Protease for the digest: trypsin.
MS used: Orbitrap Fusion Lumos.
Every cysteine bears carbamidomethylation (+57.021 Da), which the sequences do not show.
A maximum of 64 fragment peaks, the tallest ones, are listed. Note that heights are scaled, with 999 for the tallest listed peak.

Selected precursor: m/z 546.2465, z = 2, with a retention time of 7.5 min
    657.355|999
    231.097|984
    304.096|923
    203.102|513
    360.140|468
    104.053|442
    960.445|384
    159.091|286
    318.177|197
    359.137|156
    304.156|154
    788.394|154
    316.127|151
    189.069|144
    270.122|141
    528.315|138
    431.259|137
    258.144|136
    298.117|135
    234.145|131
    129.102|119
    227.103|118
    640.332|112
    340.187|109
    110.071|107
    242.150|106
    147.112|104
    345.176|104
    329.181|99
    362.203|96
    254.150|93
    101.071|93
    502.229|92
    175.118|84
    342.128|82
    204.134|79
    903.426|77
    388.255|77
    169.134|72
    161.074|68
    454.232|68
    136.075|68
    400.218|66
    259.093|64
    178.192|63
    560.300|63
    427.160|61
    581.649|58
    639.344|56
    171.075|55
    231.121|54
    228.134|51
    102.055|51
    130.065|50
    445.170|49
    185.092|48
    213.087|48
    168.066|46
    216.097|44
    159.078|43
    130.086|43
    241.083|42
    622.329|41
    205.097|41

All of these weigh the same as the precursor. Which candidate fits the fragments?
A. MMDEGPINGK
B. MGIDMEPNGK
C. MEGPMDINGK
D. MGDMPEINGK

Which one? D, MGDMPEINGK.

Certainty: very strong
Marked peaks: 657.355 = y(6); 304.096 = b(3); 104.053 = imm(M); 960.445 = y(9); 318.177 = y(3); 788.394 = y(7); 189.069 = b(2); 431.259 = y(4); 129.102 = y(1)-H2O; 227.103 = int. PE; 640.332 = y(6)-NH3; 340.187 = int. PEI; 147.112 = y(1); 329.181 = y(6)(2+); 204.134 = y(2); 903.426 = y(8); 161.074 = a(2); 454.232 = int. PEIN; 560.300 = y(5); 639.344 = y(6)-H2O; 228.134 = int. IN; 102.055 = imm(E); 130.086 = y(1)-NH3